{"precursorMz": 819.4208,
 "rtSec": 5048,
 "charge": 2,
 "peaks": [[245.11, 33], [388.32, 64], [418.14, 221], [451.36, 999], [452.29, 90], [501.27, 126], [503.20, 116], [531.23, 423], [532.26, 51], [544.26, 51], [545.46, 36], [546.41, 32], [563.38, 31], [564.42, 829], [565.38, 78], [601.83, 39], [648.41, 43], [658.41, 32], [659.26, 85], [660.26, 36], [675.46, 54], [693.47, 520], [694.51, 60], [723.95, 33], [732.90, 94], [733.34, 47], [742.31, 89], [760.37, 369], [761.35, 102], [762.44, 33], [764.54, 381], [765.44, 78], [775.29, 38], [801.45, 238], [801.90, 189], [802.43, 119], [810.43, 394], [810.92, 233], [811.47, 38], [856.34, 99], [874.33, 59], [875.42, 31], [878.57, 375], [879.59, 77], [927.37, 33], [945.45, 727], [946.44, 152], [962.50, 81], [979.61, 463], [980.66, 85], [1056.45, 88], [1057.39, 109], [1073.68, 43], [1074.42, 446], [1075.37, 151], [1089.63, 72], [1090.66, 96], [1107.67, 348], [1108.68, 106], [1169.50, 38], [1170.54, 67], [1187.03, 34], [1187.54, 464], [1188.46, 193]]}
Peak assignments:
451.36	y1+
564.42	y2+
693.47	y3+
764.54	y4+
878.57	y5+
979.61	y6+
1107.67	y7+
732.90	y10++
418.14	b3+
531.23	b4+
659.26	b5+
760.37	b6+
874.33	b7+
945.45	b8+
1074.42	b9+
1187.54	b10+
675.46	y3-H2O+
962.50	y6-NH3+
1089.63	y7-H2O+
1090.66	y7-NH3+
723.95	y10-H2O++
742.31	b6-H2O+
856.34	b7-H2O+
927.37	b8-H2O+
1056.45	b9-H2O+
1057.39	b9-NH3+
1169.50	b10-H2O+
1170.54	b10-NH3+
503.20	a4+
810.43	precursor-H2O++
452.29	y1+ isotope
532.26	b4+ isotope
565.38	y2+ isotope
660.26	b5+ isotope
694.51	y3+ isotope
761.35	b6+ isotope
765.44	y4+ isotope
875.42	b7+ isotope
879.59	y5+ isotope
946.44	b8+ isotope
980.66	y6+ isotope
1075.37	b9+ isotope
1108.68	y7+ isotope
1188.46	b10+ isotope
Best match: [+42.0106]-MEDIQTNAELK[+304.2071] (firm, 99%)
PTMs: acetylation on the N-terminus and a TMTpro tag on K11
Matched intensity: 86%
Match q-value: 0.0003
Observed mass: 1636.827 Da
Residues the ladder does not order: E2-D3

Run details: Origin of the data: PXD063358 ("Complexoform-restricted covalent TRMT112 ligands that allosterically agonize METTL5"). The sample derives from Homo sapiens. Sample conditions: strain: Ramos; material: cells; extract: streptavidin enrichment of probe-labelled proteins (protein-directed ABPP); method: TMT multiplex, MS3, Orbitrap; multiplexed conditions: DMSO or competitors FWG-1A, FWG-1B, FWG-2A, FWG-2B (50 µM, 3 h) followed by alkyne probes FWG-3A, FWG-3B, FWG-4A, FWG-4B (10 µM, 1 h); fraction: 03. Cleaved with trypsin. Fragmentation by CID. Expect fragment mass errors of up to 0.5 m/z.